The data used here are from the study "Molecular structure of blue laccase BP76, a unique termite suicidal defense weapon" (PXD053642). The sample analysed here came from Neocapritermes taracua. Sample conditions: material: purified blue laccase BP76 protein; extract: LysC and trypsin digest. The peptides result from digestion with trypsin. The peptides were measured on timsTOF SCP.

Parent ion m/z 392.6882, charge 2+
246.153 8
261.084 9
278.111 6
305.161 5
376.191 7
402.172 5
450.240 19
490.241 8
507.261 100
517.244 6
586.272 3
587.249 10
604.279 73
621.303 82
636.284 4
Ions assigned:
* 246.15 = y2+ +AR
* 450.24 = y4+ +GF
* 507.26 = y5+ +G
* 621.30 = y6+ +N
* 278.11 = b2+ +YN
* 376.19 = y3-NH3+
* 604.28 = y6-NH3+
* 261.08 = b2-NH3+
Proposed peptides:
1. YNGGFAR, 99%
Monoisotopic mass: 783.3664 Da; Precursor error: -5.8 ppm; Matched intensity: 88%; Order taken from the database: G4-F5, A6-R7